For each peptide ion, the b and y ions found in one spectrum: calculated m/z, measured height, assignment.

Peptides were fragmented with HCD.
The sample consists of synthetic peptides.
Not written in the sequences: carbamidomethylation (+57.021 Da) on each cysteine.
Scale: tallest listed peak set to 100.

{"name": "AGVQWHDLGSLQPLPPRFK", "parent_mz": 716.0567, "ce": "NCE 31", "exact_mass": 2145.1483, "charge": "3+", "peaks": [[147.113,4,"y1"],[228.134,6,"b3"],[294.181,1,"y2"],[322.698,21,"y5 2+"],[356.193,1,"b4"],[427.766,7,"y7 2+"],[526.251,6,"b10 2+"],[542.272,1,"b5"],[547.335,5,"y4"],[548.337,1,"y9 2+"],[582.793,3,"b11 2+"],[644.388,75,"y5"],[646.823,5,"b12 2+"],[679.331,4,"b6"],[695.349,3,"b13 2+"],[734.420,1,"y13 2+"],[757.472,7,"y6"],[794.358,5,"b7"],[802.949,3,"y14 2+"],[854.525,100,"y7"],[895.989,3,"y15 2+"],[907.442,8,"b8"],[964.464,7,"b9"],[982.583,4,"y8"],[1051.496,16,"b10"],[1164.580,8,"b11"],[1292.638,13,"b12"]]}

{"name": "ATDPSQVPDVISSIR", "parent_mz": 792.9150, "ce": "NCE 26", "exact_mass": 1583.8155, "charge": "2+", "peaks": [[173.092,1,"b2"],[175.119,1,"y1"],[288.119,2,"b3"],[288.203,1,"y2"],[375.235,1,"y3"],[385.172,1,"b4"],[443.753,1,"y8 2+"],[462.267,6,"y4"],[472.204,2,"b5"],[557.317,1,"y10 2+"],[575.351,4,"y5"],[600.262,8,"b6"],[600.833,1,"y11 2+"],[649.359,42,"y12 2+"],[674.420,4,"y6"],[699.331,29,"b7"],[706.873,8,"y13 2+"],[757.396,1,"y14 2+"],[789.446,1,"y7"],[796.384,1,"b8"],[886.499,100,"y8"],[985.568,20,"y9"],[1010.479,1,"b10"],[1113.626,5,"y10"],[1123.563,1,"b11"],[1200.658,4,"y11"],[1210.595,1,"b12"],[1297.711,5,"y12"],[1412.738,1,"y13"]]}

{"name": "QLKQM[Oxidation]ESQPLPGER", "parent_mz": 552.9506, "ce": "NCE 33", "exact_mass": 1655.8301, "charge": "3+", "peaks": [[175.119,6,"y1"],[181.095,1,"y3 2+"],[229.622,8,"y4 2+"],[242.150,2,"b2"],[286.164,1,"y5 2+"],[304.162,1,"y2"],[323.173,1,"b5 2+"],[334.690,5,"y6 2+"],[361.183,3,"y3"],[370.245,1,"b3"],[387.694,1,"b6 2+"],[398.719,1,"y7 2+"],[431.210,4,"b7 2+"],[458.236,77,"y4"],[495.240,2,"b8 2+"],[498.303,1,"b4"],[543.766,1,"b9 2+"],[571.320,7,"y5"],[645.339,1,"b5"],[668.373,100,"y6"],[708.351,3,"y12 2+"],[764.893,1,"y13 2+"],[774.381,2,"b6"],[796.431,4,"y7"],[861.413,3,"b7"],[883.463,3,"y8"],[989.472,3,"b8"],[1012.506,1,"y9"]]}

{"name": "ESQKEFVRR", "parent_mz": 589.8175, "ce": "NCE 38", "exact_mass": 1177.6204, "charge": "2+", "peaks": [[175.119,100,"y1"],[417.751,9,"y6 2+"],[481.780,6,"y7 2+"],[525.296,27,"y8 2+"],[577.357,11,"y4"],[602.278,7,"b5"],[706.399,9,"y5"],[1004.516,11,"b8"]]}

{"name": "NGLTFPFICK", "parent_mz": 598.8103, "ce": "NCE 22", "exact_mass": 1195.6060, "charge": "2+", "peaks": [[147.113,5,"y1"],[172.072,20,"b2"],[285.156,60,"b3"],[307.143,12,"y2"],[332.678,1,"y5 2+"],[386.203,19,"b4"],[406.212,2,"y6 2+"],[420.228,3,"y3"],[456.736,2,"y7 2+"],[513.278,4,"y8 2+"],[533.272,5,"b5"],[541.789,3,"y9 2+"],[567.296,2,"y4"],[664.349,55,"y5"],[777.393,1,"b7"],[811.417,41,"y6"],[890.477,1,"b8"],[912.465,100,"y7"],[1025.549,7,"y8"],[1050.508,1,"b9"],[1082.570,2,"y9"]]}

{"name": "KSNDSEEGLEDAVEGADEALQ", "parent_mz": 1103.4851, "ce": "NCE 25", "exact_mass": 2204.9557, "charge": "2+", "peaks": [[147.076,50,"y1"],[260.160,68,"y2"],[331.198,21,"y3"],[445.204,6,"b4"],[460.240,8,"y4"],[575.267,14,"y5"],[661.279,13,"b6"],[703.326,32,"y7"],[752.326,12,"b14 2+"],[780.837,11,"b15 2+"],[790.321,18,"b7"],[816.355,19,"b16 2+"],[832.368,46,"y8"],[873.869,19,"b17 2+"],[931.437,15,"y9"],[938.390,44,"b18 2+"],[960.427,33,"b9"],[973.909,100,"b19 2+"],[1002.474,8,"y10"],[1089.469,28,"b10"],[1204.496,15,"b11"],[1275.534,17,"b12"],[1374.602,38,"b13"]]}

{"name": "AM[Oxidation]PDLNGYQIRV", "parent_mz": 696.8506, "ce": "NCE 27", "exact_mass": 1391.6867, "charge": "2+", "peaks": [[219.080,32,"b2"],[274.187,5,"y2"],[387.271,3,"y3"],[431.159,2,"b4"],[515.330,5,"y4"],[544.244,3,"b5"],[587.814,100,"y10 2+"],[658.286,1,"b6"],[661.332,3,"y11 2+"],[678.393,6,"y5"],[735.415,13,"y6"],[849.458,14,"y7"],[962.542,10,"y8"],[1077.569,4,"y9"],[1174.621,75,"y10"]]}

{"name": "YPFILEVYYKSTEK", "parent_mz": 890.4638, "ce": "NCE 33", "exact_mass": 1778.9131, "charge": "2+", "peaks": [[147.113,15,"y1"],[261.123,65,"b2"],[276.155,6,"y2"],[377.203,9,"y3"],[408.192,87,"b3"],[464.235,38,"y4"],[521.276,32,"b4"],[592.330,30,"y5"],[630.330,11,"y10 2+"],[634.360,7,"b5"],[686.872,5,"y11 2+"],[755.393,38,"y6"],[760.406,5,"y12 2+"],[763.403,8,"b6"],[808.932,37,"y13 2+"],[862.471,10,"b7"],[918.457,58,"y7"],[1017.525,47,"y8"],[1025.534,8,"b8"],[1146.568,73,"y9"],[1259.652,100,"y10"],[1372.736,39,"y11"],[1519.804,28,"y12"],[1616.857,4,"y13"]]}

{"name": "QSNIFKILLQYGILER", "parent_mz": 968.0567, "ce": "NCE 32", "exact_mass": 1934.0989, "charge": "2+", "peaks": [[175.119,21,"y1"],[216.098,31,"b2"],[304.162,6,"y2"],[330.141,42,"b3"],[417.246,10,"y3"],[443.225,31,"b4"],[530.330,4,"y4"],[587.351,18,"y5"],[590.293,9,"b5"],[673.414,7,"y11 2+"],[703.396,2,"b12 2+"],[718.388,4,"b6"],[746.948,7,"y12 2+"],[750.414,27,"y6"],[803.490,6,"y13 2+"],[816.480,1,"b14 2+"],[831.472,14,"b7"],[878.473,44,"y7"],[904.027,4,"y15 2+"],[944.556,7,"b8"],[991.557,61,"y8"],[1057.641,3,"b9"],[1104.641,100,"y9"],[1185.699,2,"b10"],[1217.725,86,"y10"],[1345.820,52,"y11"],[1492.889,55,"y12"],[1605.973,6,"y13"],[1720.016,3,"y14"]]}

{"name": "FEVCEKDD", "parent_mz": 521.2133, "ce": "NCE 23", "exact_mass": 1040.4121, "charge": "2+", "peaks": [[134.045,4,"y1"],[249.072,6,"y2"],[277.118,100,"b2"],[333.624,2,"y5 2+"],[376.187,9,"b3"],[377.167,11,"y3"],[383.158,17,"y6 2+"],[397.181,1,"b6 2+"],[447.679,1,"y7 2+"],[454.695,6,"b7 2+"],[506.209,15,"y4"],[536.217,1,"b4"],[665.260,1,"b5"],[666.240,50,"y5"],[765.308,100,"y6"],[793.355,1,"b6"],[894.351,17,"y7"],[908.382,2,"b7"]]}

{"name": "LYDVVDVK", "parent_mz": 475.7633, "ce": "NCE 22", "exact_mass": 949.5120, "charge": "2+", "peaks": [[147.113,2,"y1"],[246.181,16,"y2"],[277.155,28,"b2"],[337.690,1,"y6 2+"],[361.208,4,"y3"],[392.182,11,"b3"],[419.221,3,"y7 2+"],[460.277,8,"y4"],[491.250,3,"b4"],[559.345,10,"y5"],[590.318,1,"b5"],[674.372,100,"y6"],[705.345,3,"b6"],[804.414,1,"b7"],[837.435,25,"y7"]]}

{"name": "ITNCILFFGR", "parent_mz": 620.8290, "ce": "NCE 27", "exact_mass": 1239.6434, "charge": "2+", "peaks": [[175.119,3,"y1"],[215.139,27,"b2"],[232.140,18,"y2"],[329.182,5,"b3"],[379.209,28,"y3"],[456.742,5,"y7 2+"],[489.213,18,"b4"],[513.763,12,"y8 2+"],[526.277,66,"y4"],[564.287,9,"y9 2+"],[602.297,9,"b5"],[639.361,100,"y5"],[715.381,2,"b6"],[752.445,49,"y6"],[862.449,1,"b7"],[912.476,41,"y7"],[1026.519,68,"y8"],[1127.567,27,"y9"]]}